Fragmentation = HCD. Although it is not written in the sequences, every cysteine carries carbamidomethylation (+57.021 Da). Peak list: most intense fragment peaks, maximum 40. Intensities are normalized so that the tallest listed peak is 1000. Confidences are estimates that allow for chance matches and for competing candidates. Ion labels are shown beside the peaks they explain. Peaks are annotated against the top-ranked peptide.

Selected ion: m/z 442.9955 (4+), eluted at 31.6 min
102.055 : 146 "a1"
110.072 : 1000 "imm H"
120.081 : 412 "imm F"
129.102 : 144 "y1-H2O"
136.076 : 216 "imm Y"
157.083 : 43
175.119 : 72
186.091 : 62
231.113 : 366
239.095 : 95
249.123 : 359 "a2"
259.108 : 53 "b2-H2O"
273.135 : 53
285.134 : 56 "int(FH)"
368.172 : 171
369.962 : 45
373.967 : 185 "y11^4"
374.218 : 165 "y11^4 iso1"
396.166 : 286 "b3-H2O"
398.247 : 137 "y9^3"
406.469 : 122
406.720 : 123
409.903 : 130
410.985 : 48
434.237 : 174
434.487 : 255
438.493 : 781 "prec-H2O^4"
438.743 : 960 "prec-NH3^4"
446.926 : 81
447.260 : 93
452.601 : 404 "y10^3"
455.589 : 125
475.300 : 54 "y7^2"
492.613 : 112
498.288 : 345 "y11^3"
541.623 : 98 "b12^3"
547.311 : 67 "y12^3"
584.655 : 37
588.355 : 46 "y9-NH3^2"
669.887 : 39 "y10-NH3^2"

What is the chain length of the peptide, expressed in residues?
13 residues.

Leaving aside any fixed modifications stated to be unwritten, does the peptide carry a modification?
No, none to report.

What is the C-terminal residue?
That is lysine (K).

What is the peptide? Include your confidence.
1. EFHYSRYITIRRK - 0.99